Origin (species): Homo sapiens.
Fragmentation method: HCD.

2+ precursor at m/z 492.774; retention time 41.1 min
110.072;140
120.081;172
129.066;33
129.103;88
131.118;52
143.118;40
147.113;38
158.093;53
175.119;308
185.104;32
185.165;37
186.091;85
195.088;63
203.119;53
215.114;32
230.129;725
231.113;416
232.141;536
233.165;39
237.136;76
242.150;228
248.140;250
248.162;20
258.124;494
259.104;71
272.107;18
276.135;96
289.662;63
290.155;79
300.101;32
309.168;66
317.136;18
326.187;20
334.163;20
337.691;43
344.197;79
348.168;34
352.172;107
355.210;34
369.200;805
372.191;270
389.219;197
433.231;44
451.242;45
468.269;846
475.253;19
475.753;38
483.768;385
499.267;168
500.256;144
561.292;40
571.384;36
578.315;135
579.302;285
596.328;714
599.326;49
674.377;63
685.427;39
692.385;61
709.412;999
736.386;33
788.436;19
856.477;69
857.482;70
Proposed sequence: QFLQVHGR - 0.99
PTMs: none
Protein: CLK4-associating serine/arginine rich protein (CLASRP, Q8N2M8)
Protein positions: 39-46
Observed mass: 983.533 Da
Assigned peaks:
m/z 110.072: imm(H)
m/z 120.081: imm(F)
m/z 158.093: y1-NH3
m/z 175.119: y1
m/z 195.088: int HG
m/z 215.114: y2-NH3
m/z 232.141: y2
m/z 237.136: int VH
m/z 242.150: int LQ
m/z 248.140: a2
m/z 258.124: b2-H2O
m/z 276.135: b2
m/z 290.155: y5-NH3 2+
m/z 352.172: y3-NH3
m/z 355.210: y6 2+
m/z 369.200: y3
m/z 372.191: b3-NH3
m/z 389.219: b3
m/z 451.242: y4-NH3
m/z 468.269: y4
m/z 483.768: parent-H2O 2+
m/z 499.267: b4-H2O
m/z 500.256: b4-NH3
m/z 579.302: y5-NH3
m/z 596.328: y5
m/z 599.326: b5-NH3
m/z 692.385: y6-NH3
m/z 709.412: y6
m/z 736.386: b6-NH3
m/z 856.477: y7
m/z 857.482: y7 M+1